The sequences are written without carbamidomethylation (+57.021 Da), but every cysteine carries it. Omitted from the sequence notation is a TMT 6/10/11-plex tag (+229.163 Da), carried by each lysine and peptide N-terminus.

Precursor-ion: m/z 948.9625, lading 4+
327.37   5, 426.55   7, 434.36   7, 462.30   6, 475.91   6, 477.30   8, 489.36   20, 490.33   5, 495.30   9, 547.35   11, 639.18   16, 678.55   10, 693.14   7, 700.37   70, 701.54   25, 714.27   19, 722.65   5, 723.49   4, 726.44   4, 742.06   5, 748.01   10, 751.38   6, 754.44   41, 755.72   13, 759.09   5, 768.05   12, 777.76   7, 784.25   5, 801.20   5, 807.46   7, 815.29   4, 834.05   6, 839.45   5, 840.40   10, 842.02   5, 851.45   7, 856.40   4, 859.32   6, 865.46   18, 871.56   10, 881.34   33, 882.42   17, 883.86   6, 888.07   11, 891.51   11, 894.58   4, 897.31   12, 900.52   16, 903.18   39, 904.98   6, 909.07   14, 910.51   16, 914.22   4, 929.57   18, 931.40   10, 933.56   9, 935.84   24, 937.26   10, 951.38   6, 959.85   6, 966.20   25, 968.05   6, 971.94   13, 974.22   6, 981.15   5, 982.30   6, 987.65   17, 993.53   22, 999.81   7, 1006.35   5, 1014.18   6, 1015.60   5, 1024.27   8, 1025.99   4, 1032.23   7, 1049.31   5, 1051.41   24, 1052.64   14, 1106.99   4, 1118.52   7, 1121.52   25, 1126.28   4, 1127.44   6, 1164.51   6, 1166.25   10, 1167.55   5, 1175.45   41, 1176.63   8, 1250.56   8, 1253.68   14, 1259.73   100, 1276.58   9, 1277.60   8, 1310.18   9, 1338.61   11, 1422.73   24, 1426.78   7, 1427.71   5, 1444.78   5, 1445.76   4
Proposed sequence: GAMPPAPVPAGTPAPPGPATM[Oxidation]M[Oxidation]PDGTLGLT[Phospho]PPTTER
Assignment confidence: 80%
Neutral mass: 3791.821 Da
Ion assignments: 477.30 -> y9-H3PO4++, 700.37 -> y6+, 701.54 -> y6+ 13C, 754.44 -> b6+, 768.05 -> y14++, 851.45 -> b7+, 881.34 -> y7+, 882.42 -> y7+ 13C, 888.07 -> b18-H2O++, 897.31 -> b18++, 1051.41 -> y9+, 1118.52 -> b10+, 1164.51 -> y10+, 1166.25 -> y22-H2O++, 1167.55 -> y11-H3PO4+, 1175.45 -> y22++ or b11+, 1276.58 -> b12+, 1277.60 -> b12+ 13C, 1338.61 -> y26++, 1426.78 -> b14-H2O+, 1427.71 -> b14-H2O+ 13C, 1444.78 -> b14+, 1445.76 -> b14+ 13C

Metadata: Sample source (organism): Homo sapiens. The sample: strain: HEK293T; material: cells; extract: phosphopeptide enrichment (Fe-NTA); fraction: 6. Digest: trypsin. Precursors were fragmented using CID; instrument: Orbitrap Fusion Lumos. Fragment m/z values are accurate only to about 0.5.